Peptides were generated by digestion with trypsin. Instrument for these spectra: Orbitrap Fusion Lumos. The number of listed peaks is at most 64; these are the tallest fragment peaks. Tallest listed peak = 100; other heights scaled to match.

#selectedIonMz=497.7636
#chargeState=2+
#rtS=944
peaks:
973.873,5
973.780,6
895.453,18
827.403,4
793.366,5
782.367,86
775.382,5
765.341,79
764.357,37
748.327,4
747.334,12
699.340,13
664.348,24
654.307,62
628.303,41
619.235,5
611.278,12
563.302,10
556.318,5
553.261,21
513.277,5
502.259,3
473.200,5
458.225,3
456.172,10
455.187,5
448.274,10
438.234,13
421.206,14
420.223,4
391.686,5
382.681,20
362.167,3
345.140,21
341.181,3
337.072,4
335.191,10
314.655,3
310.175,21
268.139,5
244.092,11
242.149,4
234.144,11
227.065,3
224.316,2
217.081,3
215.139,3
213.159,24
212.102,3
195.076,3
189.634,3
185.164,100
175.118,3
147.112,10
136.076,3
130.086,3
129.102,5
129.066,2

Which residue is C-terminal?
Lysine, written K.

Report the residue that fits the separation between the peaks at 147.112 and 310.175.
Subtraction gives 163.063, which matches the residue mass of tyrosine (Y) (163.063).

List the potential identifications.
VIQTDQYK
Confidence: 99%
Close rivals: n/a

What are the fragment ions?
129.102 is y1-H2O, 130.086 is y1-NH3, 136.076 is Y immonium, 147.112 is y1, 185.164 is a2, 213.159 is b2, 217.081 is internal-TD, 242.149 is internal-IQ, 244.092 is internal-DQ, 310.175 is y2, 345.140 is internal-QTD, 382.681 is y6-H2O²⁺, 391.686 is y6²⁺, 420.223 is y3-H2O, 421.206 is y3-NH3, 438.234 is y3, 458.225 is internal-IQTD, 473.200 is internal-QTDQ, 553.261 is y4, 654.307 is y5, 764.357 is y6-H2O, 765.341 is y6-NH3, 782.367 is y6, 895.453 is y7
Likely also present: QRVEDAQTDLTSK, charge 3, m/z 497.59; its peaks: 234.144 is y2, 335.191 is y3, 448.274 is y4, 513.277 is b4, 563.302 is y5, 628.303 is b5, 664.348 is y6, 699.340 is b6, 827.403 is b7